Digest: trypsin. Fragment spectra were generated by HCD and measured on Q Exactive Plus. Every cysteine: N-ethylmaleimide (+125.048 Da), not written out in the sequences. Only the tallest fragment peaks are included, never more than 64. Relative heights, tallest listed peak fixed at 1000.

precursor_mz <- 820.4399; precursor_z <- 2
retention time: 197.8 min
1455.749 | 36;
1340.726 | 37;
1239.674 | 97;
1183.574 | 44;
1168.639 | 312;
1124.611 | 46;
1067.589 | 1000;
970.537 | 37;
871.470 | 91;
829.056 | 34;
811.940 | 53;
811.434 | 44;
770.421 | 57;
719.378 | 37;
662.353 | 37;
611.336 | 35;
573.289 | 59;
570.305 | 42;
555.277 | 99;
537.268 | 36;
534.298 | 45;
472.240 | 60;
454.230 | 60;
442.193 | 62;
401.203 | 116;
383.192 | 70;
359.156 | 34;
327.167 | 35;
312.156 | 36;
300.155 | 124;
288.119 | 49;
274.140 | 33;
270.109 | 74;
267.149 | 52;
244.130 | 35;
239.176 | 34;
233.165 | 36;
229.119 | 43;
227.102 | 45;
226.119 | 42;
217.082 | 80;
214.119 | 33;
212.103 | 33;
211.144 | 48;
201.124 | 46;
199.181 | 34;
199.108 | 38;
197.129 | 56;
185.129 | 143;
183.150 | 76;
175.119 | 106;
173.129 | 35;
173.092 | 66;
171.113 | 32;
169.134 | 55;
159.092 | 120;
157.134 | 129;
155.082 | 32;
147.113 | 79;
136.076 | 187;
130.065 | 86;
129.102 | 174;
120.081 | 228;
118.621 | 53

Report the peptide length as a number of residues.
Peptide length = 15 residues.

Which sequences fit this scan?
  ALDTATPVTSIFFTR | confident

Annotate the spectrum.
immonium F: 120.081
int(TA-H2O): 155.082
a2: 157.134
int(PV-CO): 169.134
int(TP-CO): 171.113
int(TA): 173.092
int(VT-CO): 173.129
y1: 175.119
b2: 185.129
int(PV): 197.129
int(TP): 199.108
int(VT): 201.124
int(DT): 217.082
int(LD): 229.119
int(DTA-H2O): 270.109
int(TAT): 274.140
int(DTA): 288.119
b3: 300.155
b4-H2O: 383.192
b4: 401.203
b5-H2O: 454.230
b5: 472.240
y9²⁺: 534.298
b6-H2O: 555.277
y4: 570.305
b6: 573.289
y11-H2O²⁺: 611.336
y12-NH3²⁺: 662.353
y13-H2O²⁺: 719.378
y6: 770.421
parent-H2O²⁺: 811.434
parent-H2O²⁺ iso1: 811.940
y7: 871.470
y8: 970.537
y9: 1067.589
y10: 1168.639
y11: 1239.674
y12: 1340.726
y13: 1455.749

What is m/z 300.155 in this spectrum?
At m/z 300.155: b3, corresponding to the first 3 residues (ALD), charge 1+.

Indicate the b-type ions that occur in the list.
b2, b3, b4, b5 and b6.

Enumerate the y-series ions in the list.
y1, y4, y6, y7, y8, y9, y10, y11, y12 and y13.